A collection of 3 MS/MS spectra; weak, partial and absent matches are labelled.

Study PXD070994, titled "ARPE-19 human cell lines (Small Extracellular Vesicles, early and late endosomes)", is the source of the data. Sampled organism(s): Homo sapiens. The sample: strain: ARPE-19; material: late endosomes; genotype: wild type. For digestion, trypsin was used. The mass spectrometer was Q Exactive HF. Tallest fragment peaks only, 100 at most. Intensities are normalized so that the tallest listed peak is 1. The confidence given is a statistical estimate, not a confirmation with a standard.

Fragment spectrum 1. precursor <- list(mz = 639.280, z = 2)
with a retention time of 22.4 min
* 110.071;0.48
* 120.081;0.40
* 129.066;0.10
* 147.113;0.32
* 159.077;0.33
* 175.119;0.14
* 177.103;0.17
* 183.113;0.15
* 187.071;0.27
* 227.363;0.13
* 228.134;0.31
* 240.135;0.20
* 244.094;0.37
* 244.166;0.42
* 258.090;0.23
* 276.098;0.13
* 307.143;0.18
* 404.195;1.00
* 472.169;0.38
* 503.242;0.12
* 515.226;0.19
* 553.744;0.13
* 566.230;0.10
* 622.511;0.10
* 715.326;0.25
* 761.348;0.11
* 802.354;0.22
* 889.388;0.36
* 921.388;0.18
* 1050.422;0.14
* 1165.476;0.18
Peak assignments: y1 +K (147.11), y2 +C(+57.02) (307.14), y3 +P (404.20), y6 +EVE (761.35), y7 +C(+57.02) (921.39), y8 +E (1050.42), b2 +IN (228.13), y4-H2O (515.23)
Top candidate: INEC(+57.02)EVEPC(+57.02)K, near certain
Organism: Homo sapiens

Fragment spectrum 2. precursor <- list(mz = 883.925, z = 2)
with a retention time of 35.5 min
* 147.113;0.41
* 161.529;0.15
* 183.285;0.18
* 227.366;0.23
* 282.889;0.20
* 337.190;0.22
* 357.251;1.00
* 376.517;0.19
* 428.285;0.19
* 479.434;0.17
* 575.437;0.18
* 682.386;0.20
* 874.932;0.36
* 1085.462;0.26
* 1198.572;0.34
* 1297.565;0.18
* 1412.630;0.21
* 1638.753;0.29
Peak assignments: y1 +K (147.11), y3 +PL (357.25), y4 +A (428.29), y11 (1085.46), y12 +L (1198.57), y14 +DV (1412.63), y16 +PE (1638.75), b6 (682.39), b3-H2O (337.19), precursor-H2O 2+ (874.93)
Top candidate: KPEDVLDDD(-18.01)DAGSAPLK, long shot / KPEDVLDDDD(-18.01)AGSAPLK, long shot / KPEDVLD(-18.01)DDDAGSAPLK, long shot / KPEDVLDD(-18.01)DDAGSAPLK, long shot

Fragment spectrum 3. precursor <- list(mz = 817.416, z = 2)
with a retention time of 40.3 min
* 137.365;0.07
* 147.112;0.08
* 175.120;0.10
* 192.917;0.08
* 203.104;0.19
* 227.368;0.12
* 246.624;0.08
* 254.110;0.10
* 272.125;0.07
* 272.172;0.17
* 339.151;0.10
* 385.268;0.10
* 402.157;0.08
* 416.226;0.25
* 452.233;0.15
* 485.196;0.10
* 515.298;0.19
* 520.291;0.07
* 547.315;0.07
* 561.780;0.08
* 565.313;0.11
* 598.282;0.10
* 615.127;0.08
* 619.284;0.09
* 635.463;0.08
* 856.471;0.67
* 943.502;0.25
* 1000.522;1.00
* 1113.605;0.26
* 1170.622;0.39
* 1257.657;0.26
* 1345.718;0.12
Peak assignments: y1 +R (175.12), y2 +P (272.17), y4 +GS (416.23), y5 +V (515.30), y8 +PMI (856.47), y9 +S (943.50), y10 +G (1000.52), y11 +L (1113.61), y12 +G (1170.62), y13 +S (1257.66), b2 +TT (203.10), b3-H2O (272.13)
Top candidate: TTSSSGLGSPMIVGSPR, near certain
Organism: Homo sapiens